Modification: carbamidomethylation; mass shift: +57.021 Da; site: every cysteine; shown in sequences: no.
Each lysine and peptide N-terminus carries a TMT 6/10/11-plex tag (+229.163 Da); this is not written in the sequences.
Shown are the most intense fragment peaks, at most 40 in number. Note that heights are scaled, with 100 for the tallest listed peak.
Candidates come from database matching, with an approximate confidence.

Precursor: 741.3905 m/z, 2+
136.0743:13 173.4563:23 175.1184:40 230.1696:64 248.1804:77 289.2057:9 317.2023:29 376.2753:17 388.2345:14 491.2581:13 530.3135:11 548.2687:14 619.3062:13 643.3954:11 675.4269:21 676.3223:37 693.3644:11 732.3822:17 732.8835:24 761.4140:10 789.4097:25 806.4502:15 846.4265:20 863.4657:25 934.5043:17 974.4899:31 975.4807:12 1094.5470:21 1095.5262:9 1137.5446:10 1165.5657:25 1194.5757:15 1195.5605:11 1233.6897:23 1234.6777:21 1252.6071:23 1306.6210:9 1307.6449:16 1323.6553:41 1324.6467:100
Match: SACAGLGQYGIR (confident)
PTMs: only the fixed ones
Chemical formula: C60[13C]4H105N18[15N]O19S
Error: +0.3 ppm
Share of listed intensity explained: 56%
Bond coverage: 11 of 11
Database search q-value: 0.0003
Annotated peaks: 136.07 (immonium Y), 175.12 (y1), 230.17 (tag ion), 289.21 (a1), 317.20 (b1), 388.23 (b2), 491.26 (y4-NH3), 548.27 (b3), 619.31 (b4), 676.32 (b5), 693.36 (y6), 732.38 (prec-H2O^2), 732.88 (prec-NH3^2), 761.41 (a6), 789.41 (b6), 806.45 (y7), 846.43 (b7), 863.47 (y8), 934.50 (y9), 974.49 (b8), 1094.55 (y10), 1137.54 (b9), 1165.57 (y11), 1194.58 (b10), 1307.64 (b11)

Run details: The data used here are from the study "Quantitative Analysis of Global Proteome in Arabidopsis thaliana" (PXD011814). Material from Arabidopsis thaliana was analysed. Conditions of this sample: material: seedling. Digestion was done with trypsin. MS instrument: Q Exactive | fragmentation: HCD.